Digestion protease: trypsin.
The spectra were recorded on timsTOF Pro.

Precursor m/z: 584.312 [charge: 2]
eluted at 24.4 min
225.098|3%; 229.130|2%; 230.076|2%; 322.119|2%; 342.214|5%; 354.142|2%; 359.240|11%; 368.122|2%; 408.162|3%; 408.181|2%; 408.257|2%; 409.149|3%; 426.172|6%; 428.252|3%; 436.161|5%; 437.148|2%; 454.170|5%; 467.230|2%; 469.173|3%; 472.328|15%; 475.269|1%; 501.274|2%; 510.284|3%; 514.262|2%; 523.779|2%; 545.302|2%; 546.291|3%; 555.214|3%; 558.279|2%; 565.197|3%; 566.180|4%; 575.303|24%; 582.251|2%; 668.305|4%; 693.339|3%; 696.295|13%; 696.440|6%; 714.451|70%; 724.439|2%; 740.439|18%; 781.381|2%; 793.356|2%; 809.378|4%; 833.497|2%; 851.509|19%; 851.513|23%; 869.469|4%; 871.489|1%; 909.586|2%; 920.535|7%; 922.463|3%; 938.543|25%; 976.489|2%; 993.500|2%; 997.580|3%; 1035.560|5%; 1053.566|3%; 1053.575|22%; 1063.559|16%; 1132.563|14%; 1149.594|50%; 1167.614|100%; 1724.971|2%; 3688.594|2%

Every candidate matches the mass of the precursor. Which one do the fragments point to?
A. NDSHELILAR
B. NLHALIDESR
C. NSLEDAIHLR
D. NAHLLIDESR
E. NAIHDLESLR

Option A.

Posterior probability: 99%
Matched peaks: 359.240 y3 +LAR; 472.328 y4 +I; 714.451 y6 +EL; 851.509 y7 +H; 938.543 y8 +S; 1053.566 y9 +D; 230.076 b2 +ND; 454.170 b4 +SH; 696.295 b6 +EL; 809.378 b7 +I; 922.463 b8 +L; 993.500 b9 +A; 229.130 y2-NH3; 342.214 y3-NH3; 696.440 y6-H2O; 833.497 y7-H2O; 920.535 y8-H2O; 1035.560 y9-H2O; 436.161 b4-H2O; 565.197 b5-H2O; 566.180 b5-NH3; 426.172 a4; 781.381 a7; 575.303 precursor-H2O^2+; 1167.614 precursor; 225.098 internal SH; 354.142 internal SHE